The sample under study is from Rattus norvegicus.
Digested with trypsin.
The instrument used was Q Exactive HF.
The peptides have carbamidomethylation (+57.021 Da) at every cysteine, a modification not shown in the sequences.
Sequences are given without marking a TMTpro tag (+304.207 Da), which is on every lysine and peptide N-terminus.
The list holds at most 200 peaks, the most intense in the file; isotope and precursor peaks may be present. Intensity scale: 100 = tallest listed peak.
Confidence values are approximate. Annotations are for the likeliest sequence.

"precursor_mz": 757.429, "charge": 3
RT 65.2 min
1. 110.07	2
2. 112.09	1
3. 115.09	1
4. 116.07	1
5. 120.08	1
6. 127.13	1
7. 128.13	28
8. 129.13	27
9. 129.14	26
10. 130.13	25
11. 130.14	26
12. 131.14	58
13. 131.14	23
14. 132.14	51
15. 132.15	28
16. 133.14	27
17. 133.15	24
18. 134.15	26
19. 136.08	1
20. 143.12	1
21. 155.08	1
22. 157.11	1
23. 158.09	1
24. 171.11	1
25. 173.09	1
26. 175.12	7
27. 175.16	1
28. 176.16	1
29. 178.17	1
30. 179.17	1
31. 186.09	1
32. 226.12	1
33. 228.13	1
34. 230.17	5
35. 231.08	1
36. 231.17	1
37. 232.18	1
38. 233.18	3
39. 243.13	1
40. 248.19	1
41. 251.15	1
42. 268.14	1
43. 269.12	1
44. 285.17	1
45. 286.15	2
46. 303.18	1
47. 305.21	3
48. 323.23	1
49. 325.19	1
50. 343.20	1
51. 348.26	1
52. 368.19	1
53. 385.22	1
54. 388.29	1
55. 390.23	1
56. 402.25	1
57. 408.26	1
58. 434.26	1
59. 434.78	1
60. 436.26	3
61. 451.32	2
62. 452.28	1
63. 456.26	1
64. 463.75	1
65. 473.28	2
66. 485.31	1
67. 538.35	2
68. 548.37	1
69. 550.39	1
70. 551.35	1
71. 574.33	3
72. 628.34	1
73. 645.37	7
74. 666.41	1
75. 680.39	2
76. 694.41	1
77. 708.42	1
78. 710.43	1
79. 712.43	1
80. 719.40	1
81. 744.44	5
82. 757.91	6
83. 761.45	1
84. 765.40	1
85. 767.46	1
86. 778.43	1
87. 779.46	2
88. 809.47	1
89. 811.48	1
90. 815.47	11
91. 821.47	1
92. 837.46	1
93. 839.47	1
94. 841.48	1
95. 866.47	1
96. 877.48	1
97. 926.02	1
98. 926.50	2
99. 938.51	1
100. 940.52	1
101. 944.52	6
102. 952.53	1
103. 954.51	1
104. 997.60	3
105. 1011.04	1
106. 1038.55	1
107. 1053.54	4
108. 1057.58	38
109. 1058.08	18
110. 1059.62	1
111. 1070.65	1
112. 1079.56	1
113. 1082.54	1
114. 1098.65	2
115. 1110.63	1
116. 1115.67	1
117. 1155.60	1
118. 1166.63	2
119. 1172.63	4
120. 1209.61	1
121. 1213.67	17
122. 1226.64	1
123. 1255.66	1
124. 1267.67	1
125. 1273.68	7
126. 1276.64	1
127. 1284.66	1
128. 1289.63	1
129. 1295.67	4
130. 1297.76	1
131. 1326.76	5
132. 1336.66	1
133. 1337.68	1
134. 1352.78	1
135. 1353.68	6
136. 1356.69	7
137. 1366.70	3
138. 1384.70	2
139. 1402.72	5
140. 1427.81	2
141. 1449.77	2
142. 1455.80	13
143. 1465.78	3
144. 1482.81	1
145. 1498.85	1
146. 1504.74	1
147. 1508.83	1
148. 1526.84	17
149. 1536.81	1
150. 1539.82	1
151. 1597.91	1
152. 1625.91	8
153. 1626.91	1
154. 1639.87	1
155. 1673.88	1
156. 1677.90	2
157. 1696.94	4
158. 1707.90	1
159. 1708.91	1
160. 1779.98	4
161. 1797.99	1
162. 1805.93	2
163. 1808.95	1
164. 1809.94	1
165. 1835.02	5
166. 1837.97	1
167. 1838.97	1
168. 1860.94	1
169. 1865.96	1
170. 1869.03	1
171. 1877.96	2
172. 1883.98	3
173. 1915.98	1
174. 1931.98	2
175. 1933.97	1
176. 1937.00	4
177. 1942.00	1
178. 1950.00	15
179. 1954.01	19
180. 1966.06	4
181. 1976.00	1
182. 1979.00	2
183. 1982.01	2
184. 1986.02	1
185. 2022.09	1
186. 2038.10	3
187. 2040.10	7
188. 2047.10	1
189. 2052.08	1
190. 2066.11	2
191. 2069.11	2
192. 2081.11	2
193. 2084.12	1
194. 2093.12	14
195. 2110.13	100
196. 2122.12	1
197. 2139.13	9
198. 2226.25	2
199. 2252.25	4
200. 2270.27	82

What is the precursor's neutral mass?
(m/z − 1.00728) × 3 = 2269.265 Da.

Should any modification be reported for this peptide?
Nope.

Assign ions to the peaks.
y1 +R at 175.12; y2 +Q at 303.18; y3 +V at 402.25; y4 +A at 473.28; y5 +T at 574.33; y6 +A at 645.37; y7 +V at 744.44; y8 +A at 815.47; y9 +E at 944.52; y11 +DL at 1172.63; y12 +T at 1273.68; y13 +E at 1402.72; y14 +K at 1835.02; b1 +M at 436.26; b2^2+ +K at 434.78; b3 +E at 997.60; b4 +T at 1098.65; b5 +D at 1213.67; b6 +L at 1326.76; b7 +E at 1455.80; b8 +A at 1526.84; b9 +V at 1625.91; b10 +A at 1696.94; b11 +T at 1797.99; b12 +A at 1869.03; y1-18 at 157.11; y1-17 at 158.09; y2-18 at 285.17; y2-17 at 286.15; y3-17 at 385.22; y4-17 at 456.26; y6-17 at 628.34; y9-18 at 926.50; y9-18^2+ at 463.75; y11-17 at 1155.60; y12-18 at 1255.66; y13-18 at 1384.70; b7-18^2+ at 719.40; b8-18 at 1508.83; b11-18 at 1779.98; b12-18^2+ at 926.02; a1 at 408.26; a4 at 1070.65; a7 at 1427.81; a8 at 1498.85; a9 at 1597.91; precursor at 2270.27; int(AVAT) at 343.20; int(KETD) at 778.43; imm(R-17) at 112.09; whole tag at 305.21; reporter at 127.13; reporter at 128.13; reporter at 129.13; reporter at 129.14; reporter at 130.13; reporter at 130.14; reporter at 131.14; reporter at 131.14; reporter at 132.14; reporter at 132.15; reporter at 133.14; reporter at 133.15; reporter at 134.15; b9 13C at 1626.91

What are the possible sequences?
{"MKETDLEAVATAVQR": 0.99}

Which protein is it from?
Exocyst complex component 3 (Exoc3, Q62825), residues 11 to 25.

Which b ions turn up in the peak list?
b1, b2, b3, b4, b5, b6, b7, b8, b9, b10, b11 and b12.